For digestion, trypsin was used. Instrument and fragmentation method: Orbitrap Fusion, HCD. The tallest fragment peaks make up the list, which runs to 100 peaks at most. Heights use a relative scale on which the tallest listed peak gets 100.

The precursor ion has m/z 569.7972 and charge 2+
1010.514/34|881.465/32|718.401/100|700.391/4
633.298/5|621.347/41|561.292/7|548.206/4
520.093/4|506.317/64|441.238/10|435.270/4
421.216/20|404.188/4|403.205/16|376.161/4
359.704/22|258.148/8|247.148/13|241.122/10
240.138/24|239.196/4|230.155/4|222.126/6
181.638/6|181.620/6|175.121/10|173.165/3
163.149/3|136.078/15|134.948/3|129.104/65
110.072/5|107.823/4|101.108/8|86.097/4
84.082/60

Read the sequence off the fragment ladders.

Precursor m/z = 569.7972, charge = 2+, neutral mass = 1137.580 Da.

y fragments, read from the C-terminus, starting with one water and one proton (19.018):
y1 175.121: +156.103 = R
y(n) 506.317: +331.196 = a stretch of undetermined residues
y(n) 621.347: +115.030 = a gap consistent with D
y(n) 718.401: +97.054 = P
y(n) 881.465: +163.064 = Y
y(n) 1010.514: +129.049 = E
Subtracting the last y ion from MH+: 128.07 = K

Reading from the N-terminal end, the b series starts at a proton (1.007):
b2 258.148: +257.141 = possibly E + K, or R + T
b3 421.216: +163.068 = Y
b5 633.298: +212.082 = possibly D + P

Sequence with mass gaps: KEYP[gap 115.030][gap 331.196]R.

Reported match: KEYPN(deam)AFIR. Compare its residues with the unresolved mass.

115.030 Da is N(deam), whose residues add up to 115.027.
331.196 Da is AFI, whose residues add up to 331.190.
Calculated mass 1137.582 Da; observed 1137.580 Da.

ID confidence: 99%
What each peak is:
- K-NH3 immonium, 84.082
- L/I immonium, 86.097
- a1, 101.108
- Y immonium, 136.078
- y1, 175.121
- a2, 230.155
- b2-H2O, 240.138
- b2-NH3, 241.122
- b2, 258.148
- y6(2+), 359.704
- b3-H2O, 403.205
- b3-NH3, 404.188
- b3, 421.216
- y7(2+), 441.238
- y4, 506.317
- p-NH3(2+), 561.292
- y5, 621.347
- b5, 633.298
- y6, 718.401
- y7, 881.465
- y8, 1010.514